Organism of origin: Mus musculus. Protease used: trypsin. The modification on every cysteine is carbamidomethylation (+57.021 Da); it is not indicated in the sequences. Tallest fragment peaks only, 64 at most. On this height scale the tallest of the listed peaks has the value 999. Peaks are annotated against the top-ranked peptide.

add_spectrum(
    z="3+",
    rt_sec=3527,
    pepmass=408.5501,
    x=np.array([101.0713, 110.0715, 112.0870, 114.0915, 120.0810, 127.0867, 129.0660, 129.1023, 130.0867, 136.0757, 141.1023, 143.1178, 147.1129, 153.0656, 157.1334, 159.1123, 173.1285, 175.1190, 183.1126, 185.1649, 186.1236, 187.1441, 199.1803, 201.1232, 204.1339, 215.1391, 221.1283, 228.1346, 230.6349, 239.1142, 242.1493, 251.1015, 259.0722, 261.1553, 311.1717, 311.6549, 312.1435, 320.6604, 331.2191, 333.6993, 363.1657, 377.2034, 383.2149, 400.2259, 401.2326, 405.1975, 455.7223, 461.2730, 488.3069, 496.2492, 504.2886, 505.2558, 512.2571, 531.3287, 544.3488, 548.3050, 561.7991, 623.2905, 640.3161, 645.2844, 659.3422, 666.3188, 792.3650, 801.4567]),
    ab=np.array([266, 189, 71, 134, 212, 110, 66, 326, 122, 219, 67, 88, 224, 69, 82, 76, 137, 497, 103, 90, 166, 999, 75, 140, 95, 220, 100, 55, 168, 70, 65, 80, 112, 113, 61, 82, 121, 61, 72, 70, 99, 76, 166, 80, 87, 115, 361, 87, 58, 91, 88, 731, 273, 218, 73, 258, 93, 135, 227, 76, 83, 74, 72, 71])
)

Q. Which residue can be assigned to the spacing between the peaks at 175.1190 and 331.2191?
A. Taking the difference yields 156.1001, in agreement with arginine (R), residue mass 156.1011.

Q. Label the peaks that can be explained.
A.
175.1190,y1 +R
331.2191,y2 +R
230.6349,y3(2+) +E
405.1975,y6(2+) +FSD
455.7223,y7(2+) +T
505.2558,y8(2+) +V
561.7991,y9(2+) +L
215.1391,b2 +TL
792.3650,y6-17
496.2492,y8-18(2+)
187.1441,a2
461.2730,internal-LVTF
112.0870,immonium R-17
120.0810,immonium F

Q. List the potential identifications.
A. TLVTFSDERR (confidence 99%)

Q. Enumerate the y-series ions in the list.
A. y1, y2, y3, y6, y7, y8 and y9.